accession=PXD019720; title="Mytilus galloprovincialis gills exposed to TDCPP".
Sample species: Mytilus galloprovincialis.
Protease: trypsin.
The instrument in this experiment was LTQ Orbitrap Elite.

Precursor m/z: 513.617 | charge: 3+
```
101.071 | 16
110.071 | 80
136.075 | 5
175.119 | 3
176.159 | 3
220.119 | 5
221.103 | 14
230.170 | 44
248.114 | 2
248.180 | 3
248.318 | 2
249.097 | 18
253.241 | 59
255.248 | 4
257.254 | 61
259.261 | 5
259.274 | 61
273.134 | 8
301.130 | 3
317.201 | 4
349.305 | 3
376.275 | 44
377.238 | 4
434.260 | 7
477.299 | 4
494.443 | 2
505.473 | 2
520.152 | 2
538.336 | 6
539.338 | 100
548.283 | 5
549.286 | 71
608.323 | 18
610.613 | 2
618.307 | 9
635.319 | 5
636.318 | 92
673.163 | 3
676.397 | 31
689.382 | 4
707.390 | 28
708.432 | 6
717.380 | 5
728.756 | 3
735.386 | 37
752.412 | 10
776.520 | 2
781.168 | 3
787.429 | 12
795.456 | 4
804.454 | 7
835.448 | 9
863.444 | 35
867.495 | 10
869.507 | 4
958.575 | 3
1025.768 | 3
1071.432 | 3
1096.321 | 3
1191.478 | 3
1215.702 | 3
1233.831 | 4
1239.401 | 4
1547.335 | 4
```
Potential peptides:
* (+229.16)-FGDSVQHYK(+229.16) (secure)
Modifications: a TMT 6/10/11-plex tag on the N-terminus and a TMT 6/10/11-plex tag on K9; Calculated monoisotopic mass: 1537.8295 Da; Cleavages seen: 8 of 8; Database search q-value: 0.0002; From protein: Growth factor receptor-binding protein 2 (MGAL_10B069296, A0A8B6FJI3); Neutral mass: 1537.829 Da
Marked peaks: 101.071 [Imm-Q]; 110.071 [Imm-H]; 136.075 [Imm-Y]; 230.170 [cleaved tag]; 273.134 [HY-28 internal]; 301.130 [HY internal]; 376.275 [y1]; 377.238 [b1]; 434.260 [b2]; 539.338 [y2]; 549.286 [b3]; 608.323 [a4]; 618.307 [b4-18]; 636.318 [b4]; 676.397 [y3]; 707.390 [a5]; 717.380 [b5-18]; 735.386 [b5]; 787.429 [y4-17]; 804.454 [y4]; 835.448 [a6]; 863.444 [b6]